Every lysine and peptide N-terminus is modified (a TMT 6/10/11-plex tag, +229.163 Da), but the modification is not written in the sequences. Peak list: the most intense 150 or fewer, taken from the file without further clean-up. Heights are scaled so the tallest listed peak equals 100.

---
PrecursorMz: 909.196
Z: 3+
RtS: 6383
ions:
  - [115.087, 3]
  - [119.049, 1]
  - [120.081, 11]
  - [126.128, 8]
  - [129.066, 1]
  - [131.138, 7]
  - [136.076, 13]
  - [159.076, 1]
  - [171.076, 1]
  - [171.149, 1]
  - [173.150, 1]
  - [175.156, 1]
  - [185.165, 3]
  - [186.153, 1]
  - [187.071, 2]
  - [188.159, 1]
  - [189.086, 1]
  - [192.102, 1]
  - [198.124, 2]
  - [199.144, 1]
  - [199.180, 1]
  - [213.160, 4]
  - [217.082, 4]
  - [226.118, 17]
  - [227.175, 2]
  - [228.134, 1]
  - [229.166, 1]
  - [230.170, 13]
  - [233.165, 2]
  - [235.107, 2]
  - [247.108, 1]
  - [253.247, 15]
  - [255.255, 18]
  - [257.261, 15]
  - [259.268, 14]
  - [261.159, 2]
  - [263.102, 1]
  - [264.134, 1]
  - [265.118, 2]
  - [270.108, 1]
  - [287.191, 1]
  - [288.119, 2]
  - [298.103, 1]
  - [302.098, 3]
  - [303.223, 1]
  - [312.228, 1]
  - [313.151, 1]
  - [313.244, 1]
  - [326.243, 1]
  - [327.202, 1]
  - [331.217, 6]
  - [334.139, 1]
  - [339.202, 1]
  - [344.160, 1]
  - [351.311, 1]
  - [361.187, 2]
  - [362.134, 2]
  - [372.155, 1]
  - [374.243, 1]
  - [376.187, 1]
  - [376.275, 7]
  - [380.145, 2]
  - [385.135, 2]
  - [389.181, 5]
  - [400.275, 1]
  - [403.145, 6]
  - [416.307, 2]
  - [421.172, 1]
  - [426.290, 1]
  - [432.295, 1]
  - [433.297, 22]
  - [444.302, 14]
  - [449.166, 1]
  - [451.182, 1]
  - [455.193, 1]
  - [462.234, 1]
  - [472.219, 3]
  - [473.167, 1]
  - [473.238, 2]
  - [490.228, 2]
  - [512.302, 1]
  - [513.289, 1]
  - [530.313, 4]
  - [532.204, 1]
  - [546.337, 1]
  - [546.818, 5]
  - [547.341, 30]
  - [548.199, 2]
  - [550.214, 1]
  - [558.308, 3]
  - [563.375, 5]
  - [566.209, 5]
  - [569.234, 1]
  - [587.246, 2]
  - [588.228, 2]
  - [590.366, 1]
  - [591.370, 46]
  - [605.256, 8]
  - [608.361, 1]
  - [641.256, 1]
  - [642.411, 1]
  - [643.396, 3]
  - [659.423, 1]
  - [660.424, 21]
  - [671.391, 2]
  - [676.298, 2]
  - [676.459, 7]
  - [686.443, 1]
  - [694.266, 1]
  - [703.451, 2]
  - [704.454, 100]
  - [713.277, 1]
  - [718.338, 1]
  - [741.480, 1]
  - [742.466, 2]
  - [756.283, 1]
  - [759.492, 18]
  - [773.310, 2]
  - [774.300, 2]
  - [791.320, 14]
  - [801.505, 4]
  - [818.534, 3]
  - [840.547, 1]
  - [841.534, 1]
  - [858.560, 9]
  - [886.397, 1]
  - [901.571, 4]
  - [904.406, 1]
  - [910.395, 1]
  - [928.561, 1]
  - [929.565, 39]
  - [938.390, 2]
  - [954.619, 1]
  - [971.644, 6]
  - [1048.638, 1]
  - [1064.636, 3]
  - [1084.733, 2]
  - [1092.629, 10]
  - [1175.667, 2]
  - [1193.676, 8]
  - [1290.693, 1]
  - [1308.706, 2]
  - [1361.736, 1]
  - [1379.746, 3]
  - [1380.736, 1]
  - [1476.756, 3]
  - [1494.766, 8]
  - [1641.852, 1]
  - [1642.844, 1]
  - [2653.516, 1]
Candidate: TLFLPQYTDADFILVVLNGK
ID confidence: 0.99
PTMs: only the fixed ones | Calculated mass: 2724.5508 Da | Explained intensity: 79% | Bonds covered: 19 of 19 | Measured neutral mass: 2724.566 Da | Cleavage: one end was not made by the enzyme | Order taken from the database: none
What each peak is: 376.275 y1, 433.297 y2, 547.341 y3, 660.424 y4, 759.492 y5, 858.560 y6, 971.644 y7, 1084.733 y8, 331.217 b1, 444.302 b2, 591.370 b3, 704.454 b4, 801.505 b5, 929.565 b6, 1092.629 b7, 1193.676 b8, 1308.706 b9, 1379.746 b10, 1494.766 b11, 530.313 y3-NH3, 642.411 y4-H2O, 643.396 y4-NH3, 742.466 y5-NH3, 841.534 y6-NH3, 954.619 y7-NH3, 426.290 b2-H2O, 686.443 b4-H2O, 1175.667 b8-H2O, 1290.693 b9-H2O, 1361.736 b10-H2O, 1476.756 b11-H2O, 303.223 a1, 416.307 a2, 563.375 a3, 676.459 a4, 901.571 a6, 1064.636 a7, 159.076 internal-DA-CO, 171.149 internal-VV-CO, 185.165 internal-LV-CO, 187.071 internal-DA, 189.086 internal-TD-CO, 198.124 internal-PQ-CO, 199.144 internal-VV, 199.180 internal-IL-CO, 213.160 internal-LV, 217.082 internal-TD, 226.118 internal-PQ, 227.175 internal-IL, 228.134 internal-LN, 233.165 internal-LF-CO, 235.107 internal-DF-CO, 247.108 internal-YT-H2O, 261.159 internal-LF, 263.102 internal-DF, 265.118 internal-YT, 270.108 internal-TDA-H2O, 288.119 internal-TDA, 302.098 internal-DAD, 312.228 internal-LVV, 326.243 internal-ILV, 327.202 internal-VLN, 334.139 internal-ADF, 339.202 internal-LPQ, 362.134 internal-YTD-H2O, 374.243 internal-LFL, 376.187 internal-DFI, 380.145 internal-YTD, 389.181 internal-PQY, 403.145 internal-TDAD, 449.166 internal-DADF, 451.182 internal-YTDA, 490.228 internal-PQYT, 605.256 internal-PQYTD, 676.298 internal-PQYTDA, 120.081 imm(F), 136.076 imm(Y), 230.170 cleaved tag, 126.128 reporter ion, 131.138 reporter ion

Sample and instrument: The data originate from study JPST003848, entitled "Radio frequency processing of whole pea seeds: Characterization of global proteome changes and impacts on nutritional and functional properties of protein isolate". The sample was obtained from Lathyrus oleraceus subsp. oleraceus. The sample: material: seed protein isolate. Digestion enzyme: trypsin. Note that the instrument was Q Exactive.